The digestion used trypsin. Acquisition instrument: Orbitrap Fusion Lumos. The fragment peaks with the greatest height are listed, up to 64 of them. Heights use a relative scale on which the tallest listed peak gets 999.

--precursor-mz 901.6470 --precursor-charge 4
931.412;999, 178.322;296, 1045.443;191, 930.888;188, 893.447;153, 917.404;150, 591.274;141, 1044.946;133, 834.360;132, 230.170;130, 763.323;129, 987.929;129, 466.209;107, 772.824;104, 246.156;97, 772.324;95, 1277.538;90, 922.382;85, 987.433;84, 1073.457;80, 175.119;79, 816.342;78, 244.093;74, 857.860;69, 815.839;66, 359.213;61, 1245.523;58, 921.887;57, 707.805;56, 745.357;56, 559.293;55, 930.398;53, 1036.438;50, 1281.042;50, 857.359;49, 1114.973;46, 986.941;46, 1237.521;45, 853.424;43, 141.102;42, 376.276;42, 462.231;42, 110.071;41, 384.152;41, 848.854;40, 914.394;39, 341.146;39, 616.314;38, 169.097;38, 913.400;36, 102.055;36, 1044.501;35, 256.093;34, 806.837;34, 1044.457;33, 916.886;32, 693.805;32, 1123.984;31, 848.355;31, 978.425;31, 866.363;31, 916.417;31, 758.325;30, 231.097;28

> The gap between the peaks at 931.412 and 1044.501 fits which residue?
The step is 113.089; leucine or isoleucine (L/I) has residue mass 113.084 and matches it.

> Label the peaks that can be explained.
{"y1 +R": 175.119, "y2 +A": 246.156, "y4 +SE": 462.231, "y5 +E": 591.274, "y7 +GD": 763.323, "y8 +A": 834.360, "y9 +P": 931.412, "y9²⁺": 466.209, "y10 +I": 1044.501, "b1 +[TMT6plex]-E": 359.213, "b3 +AE": 559.293, "b4 +G": 616.314, "b5 +E": 745.357, "b7 +GN[Deamidated]": 917.404, "b11": 1277.538, "b12²⁺ +H": 707.805, "b16²⁺": 930.398, "b17²⁺ +L": 986.941, "y8-H2O": 816.342, "y9-H2O": 913.400, "y9-NH3": 914.394, "b14-NH3²⁺": 806.837, "b15-NH3²⁺": 857.359, "b17-NH3²⁺": 978.425, "b20-NH3²⁺": 1114.973, "internal-PA-CO": 141.102, "internal-PA": 169.097, "internal-TE": 231.097, "internal-QD": 244.093, "internal-PAGD": 341.146, "immonium E": 102.055, "immonium H": 110.071, "tag ion": 230.170, "b15-NH3²⁺ M+1": 857.860}

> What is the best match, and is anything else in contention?
[TMT6plex]-EAEGEGN[Deamidated]TGSDHQSTELDGTQDAIPAGDESEAR (strong)